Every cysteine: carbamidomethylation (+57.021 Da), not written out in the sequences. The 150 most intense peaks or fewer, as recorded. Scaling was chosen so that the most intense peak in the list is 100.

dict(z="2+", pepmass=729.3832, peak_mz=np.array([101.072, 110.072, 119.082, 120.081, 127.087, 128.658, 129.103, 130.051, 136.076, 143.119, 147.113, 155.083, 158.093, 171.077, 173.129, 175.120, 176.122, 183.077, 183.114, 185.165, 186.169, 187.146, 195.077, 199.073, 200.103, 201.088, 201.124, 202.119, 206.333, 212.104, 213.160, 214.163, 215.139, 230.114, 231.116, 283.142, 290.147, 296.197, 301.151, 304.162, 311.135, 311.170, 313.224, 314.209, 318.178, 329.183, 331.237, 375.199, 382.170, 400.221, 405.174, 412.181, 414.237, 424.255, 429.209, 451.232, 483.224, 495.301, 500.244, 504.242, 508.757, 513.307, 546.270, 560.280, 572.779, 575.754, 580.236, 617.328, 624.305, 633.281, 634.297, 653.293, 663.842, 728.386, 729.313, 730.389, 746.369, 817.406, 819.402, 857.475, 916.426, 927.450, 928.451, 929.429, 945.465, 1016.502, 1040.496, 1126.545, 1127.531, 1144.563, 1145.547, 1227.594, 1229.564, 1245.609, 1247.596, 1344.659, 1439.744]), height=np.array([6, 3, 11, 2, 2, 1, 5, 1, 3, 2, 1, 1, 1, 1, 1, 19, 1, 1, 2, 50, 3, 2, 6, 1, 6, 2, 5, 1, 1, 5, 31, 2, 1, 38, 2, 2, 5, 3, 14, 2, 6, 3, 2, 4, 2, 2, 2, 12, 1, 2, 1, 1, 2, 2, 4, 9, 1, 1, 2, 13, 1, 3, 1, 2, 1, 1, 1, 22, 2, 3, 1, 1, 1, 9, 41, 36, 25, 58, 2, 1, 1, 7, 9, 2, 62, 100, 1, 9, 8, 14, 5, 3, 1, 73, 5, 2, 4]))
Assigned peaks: 175.120 -> y1, 304.162 -> y2, 375.199 -> y3, 504.242 -> y4, 617.328 -> y5, 746.369 -> y6, 817.406 -> y7, 945.465 -> y8, 1016.502 -> y9, 508.757 -> y9^2+, 1144.563 -> y10, 572.779 -> y10^2+, 1245.609 -> y11, 213.160 -> b2, 314.209 -> b3, 513.307 -> b5, 158.093 -> y1-NH3, 927.450 -> y8-H2O, 500.244 -> y9-NH3^2+, 1126.545 -> y10-H2O, 1127.531 -> y10-NH3, 1227.594 -> y11-H2O, 663.842 -> y12-H2O^2+, 296.197 -> b3-H2O, 424.255 -> b4-H2O, 185.165 -> a2, 173.129 -> internal-VT-CO, 183.077 -> internal-AE-H2O, 183.114 -> internal-VT-H2O, 200.103 -> internal-QA, 201.088 -> internal-AE, 201.124 -> internal-VT, 202.119 -> internal-TQ-CO, 212.104 -> internal-TQ-H2O, 230.114 -> internal-TQ, 283.142 -> internal-TQA-H2O, 301.151 -> internal-TQA, 311.170 -> internal-VTQ-H2O, 329.183 -> internal-VTQ, 400.221 -> internal-VTQA, 429.209 -> internal-TQAQ, 101.072 -> imm Q, 176.122 -> y1 13C, 186.169 -> a2 13C, 214.163 -> b2 13C, 231.116 -> internal-TQ 13C
Ranking:
* IVTQAQAEIEAER (prob. 99%)
PTMs: none
Chemical formula: C61H104N18O23
Theoretical neutral mass: 1456.7522 Da
Precursor mass error: -0.2 ppm
Matched intensity: 75%
Cleavages seen: 11 of 12
From protein: ATP synthase subunit b (atpF, A0A0A5RCQ9)
Taxon: Enterobacter cloacae

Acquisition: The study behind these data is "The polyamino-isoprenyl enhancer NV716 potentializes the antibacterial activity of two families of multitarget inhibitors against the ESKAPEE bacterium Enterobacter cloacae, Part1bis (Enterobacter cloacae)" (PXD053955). The sample was taken from Enterobacter cloacae. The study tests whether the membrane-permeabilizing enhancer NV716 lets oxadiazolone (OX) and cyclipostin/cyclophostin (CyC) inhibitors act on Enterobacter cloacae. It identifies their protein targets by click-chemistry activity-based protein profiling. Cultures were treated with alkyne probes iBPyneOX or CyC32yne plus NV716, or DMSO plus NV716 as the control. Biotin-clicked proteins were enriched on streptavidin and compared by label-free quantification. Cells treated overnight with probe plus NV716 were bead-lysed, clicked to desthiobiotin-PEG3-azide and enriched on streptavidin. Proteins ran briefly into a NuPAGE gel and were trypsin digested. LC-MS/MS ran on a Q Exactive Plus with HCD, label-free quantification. Recorded for this sample: strain: ATCC 23355; material: cell lysate; extract: streptavidin enrichment of click-labelled proteins. The protease here was trypsin. Mass spectrometer used: Q Exactive Plus. Fragments with a clear isotope pattern were recalculated as singly charged ions.